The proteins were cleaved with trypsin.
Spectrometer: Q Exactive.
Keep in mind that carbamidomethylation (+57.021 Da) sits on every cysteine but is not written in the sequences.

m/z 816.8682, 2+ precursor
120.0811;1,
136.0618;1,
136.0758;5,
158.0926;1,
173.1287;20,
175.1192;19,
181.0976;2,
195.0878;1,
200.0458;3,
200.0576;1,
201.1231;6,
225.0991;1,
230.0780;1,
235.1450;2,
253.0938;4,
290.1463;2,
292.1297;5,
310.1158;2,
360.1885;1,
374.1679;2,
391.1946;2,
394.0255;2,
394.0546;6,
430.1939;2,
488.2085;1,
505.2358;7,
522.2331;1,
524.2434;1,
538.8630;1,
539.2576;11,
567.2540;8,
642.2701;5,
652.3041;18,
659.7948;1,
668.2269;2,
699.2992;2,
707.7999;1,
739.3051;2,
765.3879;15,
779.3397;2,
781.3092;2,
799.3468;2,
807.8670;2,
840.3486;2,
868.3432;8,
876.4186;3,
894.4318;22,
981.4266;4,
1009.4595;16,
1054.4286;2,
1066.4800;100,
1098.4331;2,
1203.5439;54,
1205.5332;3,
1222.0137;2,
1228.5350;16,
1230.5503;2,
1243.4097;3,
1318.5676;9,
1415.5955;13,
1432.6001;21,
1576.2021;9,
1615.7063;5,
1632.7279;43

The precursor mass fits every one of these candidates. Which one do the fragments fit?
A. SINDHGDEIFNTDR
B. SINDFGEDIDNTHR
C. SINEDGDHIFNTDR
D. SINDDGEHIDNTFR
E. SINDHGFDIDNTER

A

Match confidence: 0.99
Peak assignments: 1066.48 = y9, 1203.54 = y10, 1632.73 = precursor, 894.43 = y7, 1432.60 = y12, 173.13 = a2, 175.12 = y1, 652.30 = y5, 1009.46 = y8, 765.39 = y6, 1415.60 = y12-17, 539.26 = a5, 1318.57 = y11, 567.25 = b5, 868.34 = b8, 505.24 = y4, 201.12 = b2, 253.09 = internal DH, 981.43 = b9, 876.42 = y7-18, 840.35 = a8, 807.87 = precursor-18^2, 374.17 = y3-17, 430.19 = b4, 739.31 = b7, 310.12 = internal DHG, 391.19 = y3, 290.15 = y2, 707.80 = y12-18^2, 659.79 = y11^2, 230.08 = internal ND, 120.08 = F immonium, 488.21 = y4-17, 195.09 = internal HG, 225.10 = internal DH-28, 158.09 = y1-17